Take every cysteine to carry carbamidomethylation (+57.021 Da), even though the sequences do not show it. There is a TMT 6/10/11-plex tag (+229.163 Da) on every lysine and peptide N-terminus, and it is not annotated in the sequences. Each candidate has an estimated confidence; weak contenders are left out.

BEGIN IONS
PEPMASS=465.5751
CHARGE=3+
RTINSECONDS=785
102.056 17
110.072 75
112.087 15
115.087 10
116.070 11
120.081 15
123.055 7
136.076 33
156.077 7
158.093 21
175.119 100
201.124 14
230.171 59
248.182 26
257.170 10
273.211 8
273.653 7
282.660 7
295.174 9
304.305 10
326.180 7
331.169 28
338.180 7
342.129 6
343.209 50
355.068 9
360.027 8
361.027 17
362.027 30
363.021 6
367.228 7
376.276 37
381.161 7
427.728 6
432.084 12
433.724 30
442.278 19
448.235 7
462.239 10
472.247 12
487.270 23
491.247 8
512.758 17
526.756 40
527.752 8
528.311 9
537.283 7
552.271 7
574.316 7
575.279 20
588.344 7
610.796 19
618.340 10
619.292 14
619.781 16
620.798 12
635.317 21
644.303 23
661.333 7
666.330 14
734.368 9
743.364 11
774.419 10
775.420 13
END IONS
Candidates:
#1 CRDVYEPAR (prob. 99%)
Explained intensity: 45%
Protein: ADP-ribosylhydrolase ARH3 (Adprs, F7FP45)
Location: 138-146
Organism: Rattus norvegicus
Peak identities: 102.056 [immonium E], 112.087 [immonium R-17], 136.076 [immonium Y], 158.093 [y1-17], 175.119 [y1], 230.171 [whole tag], 273.653 [b2^2+], 326.180 [y3-17], 331.169 [b3^2+], 343.209 [y3], 462.239 [b5^2+], 472.247 [y4], 526.756 [b6^2+], 575.279 [b7^2+], 610.796 [b8^2+], 635.317 [y5], 644.303 [b3-17], 661.333 [b3], 743.364 [b4-17]

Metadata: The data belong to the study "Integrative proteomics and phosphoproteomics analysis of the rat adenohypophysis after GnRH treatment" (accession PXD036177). Material from Rattus norvegicus was analysed. The sample: material: adenohypophysis; multiplexed conditions: negative control and GnRH (gonadorelin) treated. Digest: trypsin. These are HCD spectra acquired on Q Exactive HF.